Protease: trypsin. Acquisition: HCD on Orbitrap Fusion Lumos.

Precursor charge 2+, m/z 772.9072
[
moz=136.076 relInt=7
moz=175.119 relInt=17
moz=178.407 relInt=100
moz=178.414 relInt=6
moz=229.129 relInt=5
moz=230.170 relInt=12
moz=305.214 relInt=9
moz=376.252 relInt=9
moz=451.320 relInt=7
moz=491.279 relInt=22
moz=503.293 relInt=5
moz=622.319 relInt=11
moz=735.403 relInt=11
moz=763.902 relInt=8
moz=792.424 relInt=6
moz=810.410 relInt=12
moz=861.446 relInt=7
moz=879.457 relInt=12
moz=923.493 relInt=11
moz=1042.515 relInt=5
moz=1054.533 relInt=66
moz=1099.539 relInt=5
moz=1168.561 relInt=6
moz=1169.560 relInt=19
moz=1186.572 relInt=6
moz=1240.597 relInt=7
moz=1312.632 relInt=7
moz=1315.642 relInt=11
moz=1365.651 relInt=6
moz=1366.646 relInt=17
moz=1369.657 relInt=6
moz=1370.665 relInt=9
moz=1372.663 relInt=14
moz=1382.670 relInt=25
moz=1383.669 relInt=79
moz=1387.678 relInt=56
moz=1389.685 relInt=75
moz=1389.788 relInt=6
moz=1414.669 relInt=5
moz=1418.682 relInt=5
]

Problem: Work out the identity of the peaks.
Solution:
y1+ +R 175.119
y5+ 503.293
y8+ +GSY 810.410
y9+ +L 923.493
y10+ +M 1054.533
y11+ +D 1169.560
b1+ +(+304.21)-A 376.252
b2+ +D 491.279
b3+ +M 622.319
b4+ +L 735.403
b5+ +G 792.424
b6+ +S 879.457
b7+ +Y 1042.515
b8+ +G 1099.539
b9+ +S 1186.572
y2-NH3+ 229.129
b6-H2O+ 861.446
b9-H2O+ 1168.561
parent-H2O++ 763.902
imm(Y) 136.076
intact tag 305.214

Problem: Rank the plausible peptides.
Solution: (+304.21)-ADMLGSYGSLAR (high)